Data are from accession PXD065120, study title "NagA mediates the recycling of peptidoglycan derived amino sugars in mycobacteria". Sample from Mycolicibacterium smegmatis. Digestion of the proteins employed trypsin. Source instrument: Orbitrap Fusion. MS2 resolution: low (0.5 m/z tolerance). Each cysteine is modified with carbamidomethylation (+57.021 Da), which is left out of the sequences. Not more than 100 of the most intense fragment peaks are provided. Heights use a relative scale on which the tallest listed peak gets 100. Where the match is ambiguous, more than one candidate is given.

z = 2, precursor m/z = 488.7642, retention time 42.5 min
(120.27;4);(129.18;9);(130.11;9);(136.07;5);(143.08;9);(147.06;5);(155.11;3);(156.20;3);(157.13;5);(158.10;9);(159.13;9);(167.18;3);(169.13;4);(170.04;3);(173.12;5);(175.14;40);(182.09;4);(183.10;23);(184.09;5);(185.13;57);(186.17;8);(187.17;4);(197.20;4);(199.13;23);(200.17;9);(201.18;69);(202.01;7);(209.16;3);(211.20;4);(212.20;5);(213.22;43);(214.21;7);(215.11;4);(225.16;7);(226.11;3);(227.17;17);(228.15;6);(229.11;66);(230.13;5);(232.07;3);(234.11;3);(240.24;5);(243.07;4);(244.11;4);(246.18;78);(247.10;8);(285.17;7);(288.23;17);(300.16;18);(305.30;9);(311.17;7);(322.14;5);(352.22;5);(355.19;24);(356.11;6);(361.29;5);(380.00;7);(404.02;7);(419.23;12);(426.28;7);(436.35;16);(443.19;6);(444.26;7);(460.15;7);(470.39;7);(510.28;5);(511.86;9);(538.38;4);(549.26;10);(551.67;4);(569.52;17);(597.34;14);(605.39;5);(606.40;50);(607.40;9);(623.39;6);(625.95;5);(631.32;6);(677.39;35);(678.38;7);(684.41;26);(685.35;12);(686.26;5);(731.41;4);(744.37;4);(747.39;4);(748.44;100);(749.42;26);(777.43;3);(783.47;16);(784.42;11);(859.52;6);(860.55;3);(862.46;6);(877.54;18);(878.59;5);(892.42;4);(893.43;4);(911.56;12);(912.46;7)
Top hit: VEAAGLNFR [99%]
Mods: none
Molecular formula: C43H69N13O13
Monoisotopic mass: 975.5138 Da
Intensity explained: 41%
Protein: Polyketide synthase (pks, Q3L885)
Location: 3002-3010
Observed mass: 975.514 Da
Stretches of unproven order: none
Assignments: 157.13 is y1-H2O | 158.10 is y1-NH3 | 175.14 is y1 | 201.18 is a2 | 211.20 is b2-H2O | 229.11 is b2 | 300.16 is b3 | 322.14 is y2 | 419.23 is y3-NH3 | 436.35 is y3 | 549.26 is y4 | 606.40 is y5 | 607.40 is y5+i | 677.39 is y6 | 678.38 is y6+i | 731.41 is y7-NH3 | 748.44 is y7 | 749.42 is y7+i | 859.52 is y8-H2O | 860.55 is y8-H2O+i | 877.54 is y8 | 878.59 is y8+i